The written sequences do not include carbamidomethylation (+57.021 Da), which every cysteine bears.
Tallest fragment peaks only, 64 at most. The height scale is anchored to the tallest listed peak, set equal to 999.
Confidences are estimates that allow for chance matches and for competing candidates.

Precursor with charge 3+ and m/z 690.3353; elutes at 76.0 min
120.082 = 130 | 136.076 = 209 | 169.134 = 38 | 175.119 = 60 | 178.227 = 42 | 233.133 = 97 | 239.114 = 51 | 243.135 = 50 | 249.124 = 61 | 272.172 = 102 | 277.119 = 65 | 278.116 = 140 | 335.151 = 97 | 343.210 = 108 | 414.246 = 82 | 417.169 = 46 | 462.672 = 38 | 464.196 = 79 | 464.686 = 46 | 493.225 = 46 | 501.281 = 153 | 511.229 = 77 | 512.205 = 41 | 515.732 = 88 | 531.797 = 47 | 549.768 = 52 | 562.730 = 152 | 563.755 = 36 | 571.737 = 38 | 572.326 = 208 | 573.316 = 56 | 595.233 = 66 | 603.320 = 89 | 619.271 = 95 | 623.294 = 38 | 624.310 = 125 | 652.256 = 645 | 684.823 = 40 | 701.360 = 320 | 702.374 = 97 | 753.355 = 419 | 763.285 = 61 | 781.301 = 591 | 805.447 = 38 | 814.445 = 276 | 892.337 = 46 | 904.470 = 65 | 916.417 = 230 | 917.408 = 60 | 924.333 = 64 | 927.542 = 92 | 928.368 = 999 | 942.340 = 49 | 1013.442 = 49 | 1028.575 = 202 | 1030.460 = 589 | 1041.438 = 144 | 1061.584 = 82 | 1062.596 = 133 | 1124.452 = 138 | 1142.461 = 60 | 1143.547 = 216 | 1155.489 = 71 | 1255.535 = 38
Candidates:
1. M[Oxidation]TGGGFGGCTVTLLEASAAPR (confidence 99%)
Chemical formula: C86H141N25O30S2
Error: +5.9 ppm
Labelled peaks: 120.082: Imm-F, 175.119: y1, 272.172: y2, 278.116: a3, 343.210: y3, 414.246: y4, 501.281: y5, 572.326: y6, 701.360: y7, 814.445: y8, 924.333: b10-H2O, 927.542: y9, 942.340: b10, 1028.575: y10, 1124.452: b12-H2O, 1142.461: b12, 1255.535: b13
Further peaks fit a co-eluting peptide: THNSALEYNIFEGMECR (3+, m/z 690.97): 239.114: b2, 335.151: y2, 464.196: y3, 511.229: b5, 595.233: y4, 624.310: b6, 652.256: y5, 753.355: b7, 781.301: y6, 916.417: b8, 928.368: y7, 1030.460: b9, 1143.547: b10, 1155.489: y9

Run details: enzyme=trypsin. Mass spectrometer: Orbitrap Fusion Lumos. Fragmentation method: HCD.